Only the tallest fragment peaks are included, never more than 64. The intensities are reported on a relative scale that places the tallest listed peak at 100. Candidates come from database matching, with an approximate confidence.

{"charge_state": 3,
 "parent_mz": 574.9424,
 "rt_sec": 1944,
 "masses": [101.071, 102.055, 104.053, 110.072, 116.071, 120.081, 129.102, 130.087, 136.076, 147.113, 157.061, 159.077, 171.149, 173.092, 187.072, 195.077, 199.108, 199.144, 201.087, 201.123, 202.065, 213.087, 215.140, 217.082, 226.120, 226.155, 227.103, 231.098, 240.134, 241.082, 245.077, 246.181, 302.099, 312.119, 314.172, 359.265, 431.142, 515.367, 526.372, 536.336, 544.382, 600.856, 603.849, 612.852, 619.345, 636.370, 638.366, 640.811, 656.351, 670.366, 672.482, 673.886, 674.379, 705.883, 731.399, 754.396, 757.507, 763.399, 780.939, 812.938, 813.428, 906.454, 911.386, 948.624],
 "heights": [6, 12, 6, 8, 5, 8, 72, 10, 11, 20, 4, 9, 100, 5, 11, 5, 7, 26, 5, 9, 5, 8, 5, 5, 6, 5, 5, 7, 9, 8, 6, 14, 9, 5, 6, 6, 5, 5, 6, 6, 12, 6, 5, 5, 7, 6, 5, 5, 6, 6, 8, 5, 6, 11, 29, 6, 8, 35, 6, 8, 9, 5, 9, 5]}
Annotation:
- a1+, 102.06
- y8+, 911.39
- b2-H2O+, 241.08
- imm. F, 120.08
- a2+, 231.10
- y1+, 116.07
Top candidate: EEGRLLGGTKNDFCSP (prob. 60%)
Neutral mass: 1721.805 Da
Probable co-eluting peptide: VVDADEM(ox)YLKGKLVK, charge 3, m/z 575.32; its peaks: y1+ 147.11, b2+ 199.14, y2+ 246.18, b3+ 314.17, y3+ 359.27, y5+ 544.38, y6+ 672.48, y8+ 948.62

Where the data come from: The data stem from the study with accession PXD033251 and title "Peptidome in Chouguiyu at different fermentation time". Sample origin: Siniperca chuatsi. Recorded for this sample: material: fermented fish (Chouguiyu); treatment: spontaneous fermentation; time: 8 days fermentation; extract: peptide extract (0.01 M HCl, ethanol deproteinised). No protease was added before measurement. Measured on Q Exactive HF (HCD).